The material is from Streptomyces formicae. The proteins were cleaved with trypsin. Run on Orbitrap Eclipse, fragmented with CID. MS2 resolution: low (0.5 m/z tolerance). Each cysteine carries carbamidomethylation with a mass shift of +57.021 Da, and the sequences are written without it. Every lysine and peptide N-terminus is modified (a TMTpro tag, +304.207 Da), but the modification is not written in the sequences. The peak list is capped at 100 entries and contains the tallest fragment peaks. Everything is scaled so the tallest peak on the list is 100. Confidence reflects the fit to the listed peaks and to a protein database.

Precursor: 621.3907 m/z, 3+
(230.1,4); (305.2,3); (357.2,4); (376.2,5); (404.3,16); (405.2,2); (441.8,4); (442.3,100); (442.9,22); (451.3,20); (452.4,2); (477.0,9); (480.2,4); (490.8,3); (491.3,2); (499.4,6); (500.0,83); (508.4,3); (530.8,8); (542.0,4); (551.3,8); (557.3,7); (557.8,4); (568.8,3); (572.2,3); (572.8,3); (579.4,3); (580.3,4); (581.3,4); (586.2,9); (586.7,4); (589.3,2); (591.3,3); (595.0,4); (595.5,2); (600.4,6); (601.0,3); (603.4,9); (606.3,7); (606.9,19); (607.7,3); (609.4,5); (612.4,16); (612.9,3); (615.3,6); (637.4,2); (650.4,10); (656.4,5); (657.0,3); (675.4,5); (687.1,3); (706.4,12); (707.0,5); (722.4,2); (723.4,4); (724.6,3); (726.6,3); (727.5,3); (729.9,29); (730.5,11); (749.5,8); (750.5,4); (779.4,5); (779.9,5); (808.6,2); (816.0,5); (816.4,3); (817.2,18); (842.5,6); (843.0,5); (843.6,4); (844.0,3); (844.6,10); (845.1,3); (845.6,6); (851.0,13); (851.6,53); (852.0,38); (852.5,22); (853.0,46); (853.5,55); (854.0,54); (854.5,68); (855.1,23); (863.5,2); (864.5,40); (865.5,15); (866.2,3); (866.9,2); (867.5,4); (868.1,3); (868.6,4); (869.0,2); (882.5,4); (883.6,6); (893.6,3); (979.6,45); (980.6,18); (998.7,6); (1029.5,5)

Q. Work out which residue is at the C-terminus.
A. K = lysine.

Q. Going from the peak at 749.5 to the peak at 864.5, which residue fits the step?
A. Difference 115.0, in line with aspartate (D) (residue mass 115.0).

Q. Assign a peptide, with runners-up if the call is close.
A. VFVVDDKK
Probability: 99%

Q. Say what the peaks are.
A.
* 404.3 = b1
* 405.2 = b1 isotope
* 442.3 = y2++
* 451.3 = y1
* 452.4 = y1 isotope
* 500.0 = y3++
* 551.3 = b2
* 606.9 = y5++
* 650.4 = b3
* 706.4 = b7++
* 729.9 = y7++
* 749.5 = b4
* 750.5 = b4 isotope
* 864.5 = b5
* 865.5 = b5 isotope
* 883.6 = y2
* 979.6 = b6
* 980.6 = b6 isotope
* 998.7 = y3

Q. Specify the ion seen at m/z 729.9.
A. The identity of the m/z 729.9 peak is y7++: the last 7 residues (FVVDDKK), charge 2+.

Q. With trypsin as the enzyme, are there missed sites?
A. Missed cleavages: 1; C-terminal to K7.

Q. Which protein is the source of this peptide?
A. Branched-chain amino acid ABC transporter, amino acid-binding protein (KY5_1964, A0A291Q5U5), residues 190 to 197.